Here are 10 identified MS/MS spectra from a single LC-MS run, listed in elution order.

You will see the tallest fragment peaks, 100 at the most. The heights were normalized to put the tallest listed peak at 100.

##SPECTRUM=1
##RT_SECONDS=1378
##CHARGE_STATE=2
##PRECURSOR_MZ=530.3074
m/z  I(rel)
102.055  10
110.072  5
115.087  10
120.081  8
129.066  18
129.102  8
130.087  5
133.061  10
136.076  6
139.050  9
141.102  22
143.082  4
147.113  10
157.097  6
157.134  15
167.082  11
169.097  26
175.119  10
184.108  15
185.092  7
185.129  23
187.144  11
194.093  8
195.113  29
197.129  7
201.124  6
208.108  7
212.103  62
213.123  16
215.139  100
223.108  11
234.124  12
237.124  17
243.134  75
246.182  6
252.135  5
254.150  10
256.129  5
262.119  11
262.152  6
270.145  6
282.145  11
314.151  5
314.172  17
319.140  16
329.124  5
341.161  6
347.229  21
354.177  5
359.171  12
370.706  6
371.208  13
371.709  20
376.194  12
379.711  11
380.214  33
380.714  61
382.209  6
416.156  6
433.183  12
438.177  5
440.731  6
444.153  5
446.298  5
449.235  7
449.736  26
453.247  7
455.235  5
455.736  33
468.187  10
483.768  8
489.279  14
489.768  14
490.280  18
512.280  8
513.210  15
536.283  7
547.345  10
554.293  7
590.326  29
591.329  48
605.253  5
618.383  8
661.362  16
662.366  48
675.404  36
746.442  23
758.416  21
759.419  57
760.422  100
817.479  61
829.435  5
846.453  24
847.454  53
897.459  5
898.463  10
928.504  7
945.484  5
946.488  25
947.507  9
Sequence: LEAAGATVTVK, 99%
Precursor error: +2.9 ppm
Fragment matches: immonium E (102.06), y1-H2O (129.10), y1-NH3 (130.09), y1 (147.11), a2 (215.14), b2 (243.13), y2 (246.18), b3 (314.17), y3 (347.23), y4 (446.30), y5 (547.35), y6 (618.38), y7 (675.40), y8 (746.44), y9 (817.48), y10-H2O (928.50)

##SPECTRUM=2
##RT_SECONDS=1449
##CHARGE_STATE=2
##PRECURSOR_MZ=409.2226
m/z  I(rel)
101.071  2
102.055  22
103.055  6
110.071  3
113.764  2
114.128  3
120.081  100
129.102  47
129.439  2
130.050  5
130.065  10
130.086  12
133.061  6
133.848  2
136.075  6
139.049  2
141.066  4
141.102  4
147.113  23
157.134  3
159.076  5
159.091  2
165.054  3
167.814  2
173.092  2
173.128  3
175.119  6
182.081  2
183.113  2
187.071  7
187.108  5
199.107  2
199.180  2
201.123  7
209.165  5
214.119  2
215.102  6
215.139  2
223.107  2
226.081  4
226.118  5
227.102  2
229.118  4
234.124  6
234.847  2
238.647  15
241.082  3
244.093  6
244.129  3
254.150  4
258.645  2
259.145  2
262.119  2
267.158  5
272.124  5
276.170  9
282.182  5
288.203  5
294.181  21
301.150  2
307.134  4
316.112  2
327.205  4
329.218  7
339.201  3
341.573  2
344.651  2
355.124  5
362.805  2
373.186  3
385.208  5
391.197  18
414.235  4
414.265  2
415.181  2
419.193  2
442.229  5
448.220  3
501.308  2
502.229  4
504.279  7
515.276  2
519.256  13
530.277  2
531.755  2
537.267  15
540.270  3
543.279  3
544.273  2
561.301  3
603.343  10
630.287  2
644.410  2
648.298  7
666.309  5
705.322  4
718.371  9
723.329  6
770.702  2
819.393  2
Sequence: VDVIDTR, 90%
Precursor error: -4.3 ppm
Fragment matches: y1 (175.12), a2 (187.11), b2 (215.10), y4-NH3^2+ (244.13), y2-NH3 (259.15), y2 (276.17), y3-H2O (373.19), y3 (391.20), y4 (504.28), y5 (603.34), y6 (718.37)
Looks chimeric with: FKDLGEENFK (3+), giving y1 (147.11), y2 (294.18), y4 (537.27), b5 (561.30), y5 (666.31), y6 (723.33), b7 (819.39)

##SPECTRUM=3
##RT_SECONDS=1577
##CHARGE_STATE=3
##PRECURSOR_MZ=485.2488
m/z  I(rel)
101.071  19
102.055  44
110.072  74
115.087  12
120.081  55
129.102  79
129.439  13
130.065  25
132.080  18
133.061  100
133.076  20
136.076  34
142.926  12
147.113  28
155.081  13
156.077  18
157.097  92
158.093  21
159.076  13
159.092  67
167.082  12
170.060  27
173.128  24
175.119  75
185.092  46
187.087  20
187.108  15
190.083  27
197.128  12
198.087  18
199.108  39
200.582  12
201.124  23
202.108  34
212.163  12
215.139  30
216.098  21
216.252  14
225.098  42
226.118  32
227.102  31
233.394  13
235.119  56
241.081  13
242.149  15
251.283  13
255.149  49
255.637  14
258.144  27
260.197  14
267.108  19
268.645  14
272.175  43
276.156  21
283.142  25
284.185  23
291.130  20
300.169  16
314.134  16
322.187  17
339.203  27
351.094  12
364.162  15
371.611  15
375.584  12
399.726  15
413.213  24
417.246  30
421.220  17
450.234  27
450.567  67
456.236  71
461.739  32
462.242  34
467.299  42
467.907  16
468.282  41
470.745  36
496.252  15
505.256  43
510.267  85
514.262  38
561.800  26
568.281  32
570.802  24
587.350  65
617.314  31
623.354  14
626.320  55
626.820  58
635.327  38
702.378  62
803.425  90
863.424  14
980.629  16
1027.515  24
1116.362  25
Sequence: SPELSHTDGLIER, 99%
Precursor error: +2.5 ppm
Fragment matches: immonium E (102.06), immonium H (110.07), a2 (157.10), y1-NH3 (158.09), b2-H2O (167.08), y1 (175.12), b2 (185.09), b3 (314.13), y3 (417.25), y12^3+ (456.24), y8-H2O^2+ (461.74), y8-H2O^2+ iso1 (462.24), y8^2+ (470.75), y9-H2O^2+ (505.26), y9^2+ (514.26), y10-H2O^2+ (561.80), y10^2+ (570.80), y5 (587.35), y11-H2O^2+ (626.32), y11-H2O^2+ iso1 (626.82), y11^2+ (635.33), y6 (702.38), y7 (803.43), y9 (1027.52)

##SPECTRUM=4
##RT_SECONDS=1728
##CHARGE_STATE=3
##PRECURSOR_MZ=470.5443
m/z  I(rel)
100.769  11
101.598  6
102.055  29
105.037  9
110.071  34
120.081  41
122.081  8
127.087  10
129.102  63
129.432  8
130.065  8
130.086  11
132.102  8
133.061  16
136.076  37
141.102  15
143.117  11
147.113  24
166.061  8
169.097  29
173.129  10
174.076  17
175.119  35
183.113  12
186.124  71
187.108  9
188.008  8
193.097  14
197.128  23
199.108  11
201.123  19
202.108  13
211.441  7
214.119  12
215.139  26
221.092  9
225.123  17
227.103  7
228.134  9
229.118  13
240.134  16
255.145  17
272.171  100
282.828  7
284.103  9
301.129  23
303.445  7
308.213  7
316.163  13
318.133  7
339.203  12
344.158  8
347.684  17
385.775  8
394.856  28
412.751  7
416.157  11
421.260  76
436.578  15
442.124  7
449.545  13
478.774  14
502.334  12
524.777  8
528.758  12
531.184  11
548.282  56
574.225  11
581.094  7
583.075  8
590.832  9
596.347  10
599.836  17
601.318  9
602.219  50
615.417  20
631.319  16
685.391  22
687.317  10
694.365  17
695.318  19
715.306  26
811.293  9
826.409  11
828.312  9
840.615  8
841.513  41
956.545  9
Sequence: YHDDAIM[Oxidation]FEPR, 99%
Precursor error: +2.1 ppm
Fragment matches: immonium E (102.06), immonium H (110.07), immonium F (120.08), immonium Y (136.08), y1 (175.12), y2-NH3 (255.15), y2 (272.17), b2 (301.13), b3 (416.16), b4 (531.18), y4 (548.28), a5 (574.23), b5 (602.22), y5-CH4SO (631.32), y5 (695.32), b6 (715.31)

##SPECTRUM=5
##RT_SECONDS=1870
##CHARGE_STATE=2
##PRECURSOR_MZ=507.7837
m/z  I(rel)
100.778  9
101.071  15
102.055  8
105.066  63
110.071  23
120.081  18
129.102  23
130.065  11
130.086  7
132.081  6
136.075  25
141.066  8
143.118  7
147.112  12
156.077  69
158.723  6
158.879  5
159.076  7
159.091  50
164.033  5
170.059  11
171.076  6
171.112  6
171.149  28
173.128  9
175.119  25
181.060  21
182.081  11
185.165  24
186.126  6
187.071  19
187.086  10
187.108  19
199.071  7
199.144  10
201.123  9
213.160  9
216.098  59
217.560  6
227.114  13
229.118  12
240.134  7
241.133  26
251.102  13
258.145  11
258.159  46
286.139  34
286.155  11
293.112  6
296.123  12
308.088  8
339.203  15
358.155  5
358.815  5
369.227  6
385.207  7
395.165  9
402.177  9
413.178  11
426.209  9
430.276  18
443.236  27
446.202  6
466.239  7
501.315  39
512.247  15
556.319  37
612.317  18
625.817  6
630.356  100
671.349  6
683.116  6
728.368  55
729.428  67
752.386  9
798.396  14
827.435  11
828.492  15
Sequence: ADVVEAAIAR, 99%
Precursor error: +2.3 ppm
Fragment matches: immonium E (102.06), a2 (159.08), y1 (175.12), b2 (187.07), a3 (258.15), b3 (286.14), b4 (385.21), y4 (430.28), y5 (501.32), y6 (630.36), y7 (729.43), y8 (828.49)

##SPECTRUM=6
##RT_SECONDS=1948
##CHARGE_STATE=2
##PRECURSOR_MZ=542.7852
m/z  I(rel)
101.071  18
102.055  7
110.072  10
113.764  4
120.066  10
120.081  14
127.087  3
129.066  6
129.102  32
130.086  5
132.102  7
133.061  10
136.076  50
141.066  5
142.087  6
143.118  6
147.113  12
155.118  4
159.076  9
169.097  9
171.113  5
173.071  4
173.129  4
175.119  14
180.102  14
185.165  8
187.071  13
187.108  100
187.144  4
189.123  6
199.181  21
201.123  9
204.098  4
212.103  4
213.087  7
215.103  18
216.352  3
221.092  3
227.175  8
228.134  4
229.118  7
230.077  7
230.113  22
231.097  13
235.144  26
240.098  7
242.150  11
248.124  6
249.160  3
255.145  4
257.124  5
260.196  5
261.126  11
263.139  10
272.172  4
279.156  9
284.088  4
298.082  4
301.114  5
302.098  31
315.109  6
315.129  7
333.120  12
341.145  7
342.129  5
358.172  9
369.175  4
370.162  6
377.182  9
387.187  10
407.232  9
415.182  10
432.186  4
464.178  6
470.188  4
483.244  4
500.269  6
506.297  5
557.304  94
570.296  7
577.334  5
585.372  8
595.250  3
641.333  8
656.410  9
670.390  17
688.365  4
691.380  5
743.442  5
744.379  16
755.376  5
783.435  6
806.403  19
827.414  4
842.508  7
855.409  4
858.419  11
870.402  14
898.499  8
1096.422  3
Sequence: GEDLLPSTPR, 99%
Precursor error: -0.2 ppm
Fragment matches: immonium E (102.06), a2 (159.08), y1 (175.12), b2 (187.07), y2-NH3 (255.15), y2 (272.17), y5^2+ (279.16), b3-H2O (284.09), b3 (302.10), a4 (387.19), b4 (415.18), y5 (557.30), y6 (670.39), y8 (898.50)
Looks chimeric with: DVDNAYM[Oxidation]IK (2+), giving y1 (147.11), b2 (215.10), y2 (260.20), y3 (407.23), y4 (570.30), y5 (641.33), y6 (755.38), y7 (870.40)

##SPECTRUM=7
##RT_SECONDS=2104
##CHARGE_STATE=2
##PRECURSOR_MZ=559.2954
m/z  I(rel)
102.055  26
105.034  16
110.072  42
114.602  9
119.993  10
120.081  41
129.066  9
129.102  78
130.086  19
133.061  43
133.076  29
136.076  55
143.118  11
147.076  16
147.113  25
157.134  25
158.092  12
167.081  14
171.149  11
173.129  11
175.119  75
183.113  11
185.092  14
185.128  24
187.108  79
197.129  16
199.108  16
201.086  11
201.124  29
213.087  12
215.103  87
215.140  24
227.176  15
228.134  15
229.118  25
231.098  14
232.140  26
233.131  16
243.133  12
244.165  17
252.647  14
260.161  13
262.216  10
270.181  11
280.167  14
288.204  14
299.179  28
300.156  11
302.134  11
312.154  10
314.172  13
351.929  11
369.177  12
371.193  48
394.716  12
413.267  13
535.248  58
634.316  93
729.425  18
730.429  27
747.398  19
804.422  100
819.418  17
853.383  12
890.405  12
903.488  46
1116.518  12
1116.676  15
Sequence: DVVGIVSGSER, 99%
Precursor error: -1.1 ppm
Fragment matches: immonium E (102.06), y1-NH3 (158.09), y1 (175.12), a2 (187.11), b2 (215.10), VGI internal (270.18), b3 (314.17), b4 (371.19), y5 (535.25), y6 (634.32), y7 (747.40), y8 (804.42), y9 (903.49)

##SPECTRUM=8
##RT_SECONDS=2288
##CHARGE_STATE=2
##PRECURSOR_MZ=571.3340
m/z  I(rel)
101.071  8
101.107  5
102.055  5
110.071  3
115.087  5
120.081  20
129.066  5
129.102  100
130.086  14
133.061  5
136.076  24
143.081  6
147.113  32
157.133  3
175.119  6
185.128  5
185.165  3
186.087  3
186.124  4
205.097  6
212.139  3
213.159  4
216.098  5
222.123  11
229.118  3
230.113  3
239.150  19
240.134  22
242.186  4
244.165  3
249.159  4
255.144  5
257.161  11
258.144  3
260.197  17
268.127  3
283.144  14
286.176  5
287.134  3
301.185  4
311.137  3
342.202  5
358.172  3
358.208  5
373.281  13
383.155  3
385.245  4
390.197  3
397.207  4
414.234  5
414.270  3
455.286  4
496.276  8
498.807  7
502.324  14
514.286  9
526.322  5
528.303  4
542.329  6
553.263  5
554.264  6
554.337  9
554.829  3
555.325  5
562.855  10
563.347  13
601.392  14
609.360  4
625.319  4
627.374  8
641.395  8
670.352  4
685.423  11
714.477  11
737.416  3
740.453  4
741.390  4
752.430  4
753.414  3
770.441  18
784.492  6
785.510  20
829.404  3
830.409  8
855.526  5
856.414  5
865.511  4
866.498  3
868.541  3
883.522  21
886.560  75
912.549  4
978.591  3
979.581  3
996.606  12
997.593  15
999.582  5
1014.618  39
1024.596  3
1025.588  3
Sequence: AASGAVLSALGPK, 90%
Precursor error: +2.8 ppm
Fragment matches: immonium K (101.11), a2 (115.09), y1-H2O (129.10), y1-NH3 (130.09), b2 (143.08), y1 (147.11), b3 (230.11), y2 (244.17), b4 (287.13), y3 (301.19), b5 (358.17), y4 (414.27), y7 (685.42), y8 (784.49), y9 (855.53), y10 (912.55), y11 (999.58)

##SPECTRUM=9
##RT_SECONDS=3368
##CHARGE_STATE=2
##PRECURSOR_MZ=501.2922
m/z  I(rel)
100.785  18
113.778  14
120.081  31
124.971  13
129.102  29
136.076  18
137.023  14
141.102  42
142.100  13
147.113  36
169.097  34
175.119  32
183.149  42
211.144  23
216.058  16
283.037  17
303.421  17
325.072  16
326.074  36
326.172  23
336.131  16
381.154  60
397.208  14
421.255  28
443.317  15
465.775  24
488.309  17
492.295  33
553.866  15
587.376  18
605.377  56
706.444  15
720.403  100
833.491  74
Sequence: APLDLAVFR, 99%
Precursor error: -0.7 ppm
Fragment matches: immonium F (120.08), a2 (141.10), b2 (169.10), y1 (175.12), PL-CO internal (183.15), PL internal (211.14), PLD internal (326.17), b4 (397.21), y3 (421.26), y8^2+ (465.78), y4 (492.30), y5 (605.38), y6 (720.40), y7 (833.49)

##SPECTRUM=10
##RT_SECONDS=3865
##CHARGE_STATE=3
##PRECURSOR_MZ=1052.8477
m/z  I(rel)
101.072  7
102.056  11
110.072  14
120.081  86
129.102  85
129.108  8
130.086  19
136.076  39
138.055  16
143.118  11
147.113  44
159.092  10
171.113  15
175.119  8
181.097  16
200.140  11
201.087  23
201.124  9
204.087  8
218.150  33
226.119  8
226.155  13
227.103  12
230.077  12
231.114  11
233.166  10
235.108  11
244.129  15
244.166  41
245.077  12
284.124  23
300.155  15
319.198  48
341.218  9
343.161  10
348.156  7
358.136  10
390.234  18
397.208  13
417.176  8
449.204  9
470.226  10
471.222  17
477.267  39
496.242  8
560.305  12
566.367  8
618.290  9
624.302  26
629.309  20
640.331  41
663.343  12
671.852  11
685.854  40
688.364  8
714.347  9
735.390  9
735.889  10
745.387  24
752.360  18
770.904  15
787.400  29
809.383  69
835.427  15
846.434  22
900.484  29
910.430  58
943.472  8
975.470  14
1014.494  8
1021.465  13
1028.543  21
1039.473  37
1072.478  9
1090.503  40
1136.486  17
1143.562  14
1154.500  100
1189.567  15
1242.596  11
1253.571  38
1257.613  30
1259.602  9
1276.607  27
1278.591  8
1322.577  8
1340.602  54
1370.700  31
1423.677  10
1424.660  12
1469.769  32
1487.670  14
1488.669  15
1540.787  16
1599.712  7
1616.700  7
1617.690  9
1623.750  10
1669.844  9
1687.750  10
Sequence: KDPEGLFLQDNIVAEFSVDETGQM[Oxidation]SATAK, 90%
Precursor error: +7.7 ppm
Fragment matches: immonium Q (101.07), immonium E (102.06), immonium F (120.08), y1-H2O (129.10), y1-NH3 (130.09), GL-CO internal (143.12), y1 (147.11), GL internal (171.11), y2-H2O (200.14), AE internal (201.09), y2-NH3 (201.12), y2 (218.15), b2-H2O (226.12), b2-NH3 (227.10), DN internal (230.08), FS internal (235.11), b2 (244.13), DE internal (245.08), PEG internal (284.12), EGL internal (300.16), y3 (319.20), DNI internal (343.16), AEF internal (348.16), QDN internal (358.14), y4 (390.23), PEGL internal (397.21), FSVD internal (449.20), b4 (470.23), LQDN internal (471.22), y5 (477.27), y6-CH4SO (560.31), y6 (624.30), b11^2+ (629.31), b6 (640.33), b12^2+ (685.85), y7-CH4SO (688.36), b13^2+ (735.39), b13^2+ iso1 (735.89), y8-CH4SO (745.39), y7 (752.36), b14^2+ (770.90), b7 (787.40), y8 (809.38), b15^2+ (835.43), y9-CH4SO (846.43), b8 (900.48), y9 (910.43), b17-H2O^2+ (943.47), y10-CH4SO (975.47), y10-H2O (1021.47), b9 (1028.54), y10 (1039.47), y11-CH4SO (1090.50), y11-H2O (1136.49), b10 (1143.56), y11 (1154.50), y12-CH4SO (1189.57), y12 (1253.57), b11 (1257.61), y13-CH4SO (1276.61), y13 (1340.60), b12 (1370.70), y14-CH4SO (1423.68), b13 (1469.77), y14 (1487.67), y14 iso1 (1488.67), y15 (1616.70), y15 iso1 (1617.69), y16-CH4SO (1623.75), b15 (1669.84), y16 (1687.75)

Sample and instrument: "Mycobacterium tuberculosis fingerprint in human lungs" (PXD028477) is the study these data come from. Species listed for the study: Homo sapiens and Mycobacterium tuberculosis H37Rv. Proof-of-concept study testing whether pulmonary tuberculosis can be diagnosed from exhaled breath condensate (EBC) by detecting Mycobacterium tuberculosis lipids, lipoarabinomannan and proteins. Label-free proteomics compared individual EBCs from smear-positive adult TB patients and culture- or smear-positive children with healthy adults, healthy children and adults with bacterial pneumonia, and followed some children during anti-TB treatment. Experimental condition: material: exhaled breath condensate; extract: total protein, trypsin digest. Digestion was done with trypsin. These spectra were measured on Q Exactive HF-X.